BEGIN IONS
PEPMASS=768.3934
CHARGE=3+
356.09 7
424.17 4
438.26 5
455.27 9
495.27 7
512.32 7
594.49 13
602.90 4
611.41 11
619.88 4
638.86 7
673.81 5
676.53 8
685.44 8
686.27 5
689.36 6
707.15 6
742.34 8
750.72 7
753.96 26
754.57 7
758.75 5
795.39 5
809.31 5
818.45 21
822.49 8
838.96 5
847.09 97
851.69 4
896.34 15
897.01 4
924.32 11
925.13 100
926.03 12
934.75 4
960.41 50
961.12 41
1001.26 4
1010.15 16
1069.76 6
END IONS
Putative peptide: AVNVAGVGEPGEVTDVIEMK[Label:13C(6)15N(2)]DR[Label:13C(6)15N(4)] (probable)
Modified residues: a heavy SILAC label on K20 and a heavy SILAC label on R22 | Elemental formula: C84[13C]12H161N21[15N]6O35S | Calculated mass: 2302.1594 Da | Mass error: -0.4 ppm | Intensity explained: 66% | Cleavages seen: 7 of 21 | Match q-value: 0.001 | Organism: Mus musculus | Order not shown by the fragments: A1-N3, P10-R22
Peak assignments:
mz,ion
438.26,b5-NH3
455.27,b5
495.27,b6-NH3
512.32,b6
594.49,b7-NH3
611.41,b7
689.36,b15-H2O²⁺
753.96,y13²⁺
818.45,y14²⁺
847.09,y15²⁺
896.34,y16²⁺
925.13,y17²⁺
960.41,y18²⁺
1010.15,y19²⁺

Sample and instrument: This one is from Mus musculus. Conditions of this sample: strain: C2; material: myotubes; treatment: electrical pulse stimulation 4 h; time: differentiation day 4; extract: streptavidin pull-down of biotinylated proteins; mixed conditions: BirA* control, BirA*-FLNc d18-21 with biotin, BirA*-FLNc d18-21 without biotin. The proteins were cleaved with trypsin. Which instrument? LTQ Orbitrap Elite. Fragment masses are of low resolution, good to about 0.5 m/z.